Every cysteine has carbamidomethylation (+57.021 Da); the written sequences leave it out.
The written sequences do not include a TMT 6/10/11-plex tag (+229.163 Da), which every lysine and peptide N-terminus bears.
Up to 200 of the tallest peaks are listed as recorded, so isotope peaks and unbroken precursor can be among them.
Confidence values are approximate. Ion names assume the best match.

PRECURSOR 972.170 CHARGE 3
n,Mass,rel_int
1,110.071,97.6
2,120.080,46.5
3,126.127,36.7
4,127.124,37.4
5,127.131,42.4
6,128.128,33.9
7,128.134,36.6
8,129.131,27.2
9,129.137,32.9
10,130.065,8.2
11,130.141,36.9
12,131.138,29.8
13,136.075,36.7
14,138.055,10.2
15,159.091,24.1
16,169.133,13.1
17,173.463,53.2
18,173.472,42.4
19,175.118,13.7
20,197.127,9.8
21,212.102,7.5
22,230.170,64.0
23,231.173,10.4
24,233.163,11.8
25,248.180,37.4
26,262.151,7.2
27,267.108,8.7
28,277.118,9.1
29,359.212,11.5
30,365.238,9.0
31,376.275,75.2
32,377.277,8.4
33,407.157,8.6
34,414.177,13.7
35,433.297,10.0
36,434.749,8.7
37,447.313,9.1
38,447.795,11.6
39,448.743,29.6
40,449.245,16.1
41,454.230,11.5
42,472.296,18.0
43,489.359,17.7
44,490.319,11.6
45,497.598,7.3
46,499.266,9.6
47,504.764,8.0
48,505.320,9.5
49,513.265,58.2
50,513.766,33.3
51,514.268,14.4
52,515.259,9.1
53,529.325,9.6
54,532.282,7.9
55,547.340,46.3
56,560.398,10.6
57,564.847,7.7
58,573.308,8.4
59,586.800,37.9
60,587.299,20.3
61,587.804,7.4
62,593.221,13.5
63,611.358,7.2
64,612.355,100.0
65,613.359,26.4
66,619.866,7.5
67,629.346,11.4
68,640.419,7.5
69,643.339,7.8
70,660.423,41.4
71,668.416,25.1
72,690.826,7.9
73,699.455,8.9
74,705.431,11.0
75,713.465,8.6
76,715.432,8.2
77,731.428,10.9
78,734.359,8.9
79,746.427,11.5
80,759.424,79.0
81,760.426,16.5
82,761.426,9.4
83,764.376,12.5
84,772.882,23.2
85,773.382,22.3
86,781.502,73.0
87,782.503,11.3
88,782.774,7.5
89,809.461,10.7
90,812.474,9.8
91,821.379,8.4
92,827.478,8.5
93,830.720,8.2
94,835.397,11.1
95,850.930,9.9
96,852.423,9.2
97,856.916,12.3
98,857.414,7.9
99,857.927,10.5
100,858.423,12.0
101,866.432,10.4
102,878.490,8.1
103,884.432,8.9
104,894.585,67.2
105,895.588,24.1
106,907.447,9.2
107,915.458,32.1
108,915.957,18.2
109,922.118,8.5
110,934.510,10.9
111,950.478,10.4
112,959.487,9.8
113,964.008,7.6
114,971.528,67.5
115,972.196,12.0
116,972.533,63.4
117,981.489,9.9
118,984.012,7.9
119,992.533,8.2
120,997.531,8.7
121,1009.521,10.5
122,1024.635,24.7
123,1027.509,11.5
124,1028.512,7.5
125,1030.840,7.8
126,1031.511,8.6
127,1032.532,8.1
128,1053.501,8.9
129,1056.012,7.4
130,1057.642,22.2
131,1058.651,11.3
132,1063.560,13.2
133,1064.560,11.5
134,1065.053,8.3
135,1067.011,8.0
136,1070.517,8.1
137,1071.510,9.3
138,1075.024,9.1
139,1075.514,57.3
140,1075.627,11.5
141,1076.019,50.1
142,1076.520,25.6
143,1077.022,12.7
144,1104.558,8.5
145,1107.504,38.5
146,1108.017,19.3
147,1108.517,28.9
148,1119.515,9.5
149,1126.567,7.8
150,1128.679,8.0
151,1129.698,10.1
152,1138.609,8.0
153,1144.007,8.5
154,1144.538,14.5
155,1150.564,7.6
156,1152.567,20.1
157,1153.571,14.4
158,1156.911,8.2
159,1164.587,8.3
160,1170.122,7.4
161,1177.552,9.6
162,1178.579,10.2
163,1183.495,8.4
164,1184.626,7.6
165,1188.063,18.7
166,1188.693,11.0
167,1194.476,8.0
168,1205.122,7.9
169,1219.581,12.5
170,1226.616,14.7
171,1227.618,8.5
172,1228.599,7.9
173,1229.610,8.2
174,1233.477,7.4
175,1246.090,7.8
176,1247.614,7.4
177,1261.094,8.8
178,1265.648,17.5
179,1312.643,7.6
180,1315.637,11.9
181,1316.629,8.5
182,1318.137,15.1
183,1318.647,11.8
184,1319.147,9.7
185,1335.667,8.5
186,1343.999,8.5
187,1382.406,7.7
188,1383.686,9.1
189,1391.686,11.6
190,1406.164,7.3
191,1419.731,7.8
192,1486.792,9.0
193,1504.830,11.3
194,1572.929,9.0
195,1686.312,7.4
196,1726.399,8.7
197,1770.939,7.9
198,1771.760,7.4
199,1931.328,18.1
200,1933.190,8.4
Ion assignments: y1 at 376.275, y2 at 490.319, y3 at 547.340, y4 at 660.423, y5 at 878.490, y6 at 992.533, y7 at 1152.567, y8 at 1265.648, b1 at 359.212, b2 at 472.296, b4 at 668.416, b5 at 781.502, b6 at 894.585, b7 at 1057.642, b8 at 1128.679, b12 at 1486.792, y3-H2O at 529.325, y18-H2O²⁺ at 1164.587, a4 at 640.419, int. YAGD at 407.157, imm Y at 136.075, imm W at 159.091, intact tag at 230.170, tag reporter at 126.127, tag reporter at 127.124, tag reporter at 127.131, tag reporter at 128.128, tag reporter at 128.134, tag reporter at 129.131, tag reporter at 129.137, tag reporter at 130.141, tag reporter at 131.138, intact tag M+1 at 231.173, y1 M+1 at 377.277, b5 M+1 at 782.503, b6 M+1 at 895.588, b7 M+1 at 1058.651, y7 M+1 at 1153.571
Interpretation: EIPVLIYAGDADYICNW[Dioxidation]LGNK (prob. 0.90)
Explained intensity: 29%; Bonds covered: 16 of 20; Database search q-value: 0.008; Measured neutral mass: 2913.488 Da

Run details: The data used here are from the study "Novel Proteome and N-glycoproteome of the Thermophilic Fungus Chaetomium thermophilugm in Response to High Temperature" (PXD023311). Species: Thermochaetoides thermophila. The sample was digested using trypsin. Instrument: Q Exactive Plus; fragmentation: HCD.